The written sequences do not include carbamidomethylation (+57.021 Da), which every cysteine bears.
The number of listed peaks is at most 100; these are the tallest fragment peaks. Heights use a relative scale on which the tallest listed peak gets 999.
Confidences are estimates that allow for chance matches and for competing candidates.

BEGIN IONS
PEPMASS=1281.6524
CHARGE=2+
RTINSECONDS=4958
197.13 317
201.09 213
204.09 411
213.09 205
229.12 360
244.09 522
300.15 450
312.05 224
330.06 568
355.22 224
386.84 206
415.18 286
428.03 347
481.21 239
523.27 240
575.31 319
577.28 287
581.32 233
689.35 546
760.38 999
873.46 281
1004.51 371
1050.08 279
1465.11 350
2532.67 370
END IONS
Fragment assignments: 575.31 = y5, 689.35 = y6 +N, 760.38 = y7 +A, 873.46 = y8 +I, 1004.51 = y9 +M, 229.12 = b2 +LD, 300.15 = int. DIA
Potential peptides:
  LDIATGEAVEFAEVLMIANGEEIK: 0.90
Calculated monoisotopic mass: 2561.2935 Da
Precursor error: -1.3 ppm
Explained intensity: 38%
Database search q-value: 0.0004
Order not shown by the fragments: L1-D2, I3-L15, G20-K24

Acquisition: Protease used: trypsin.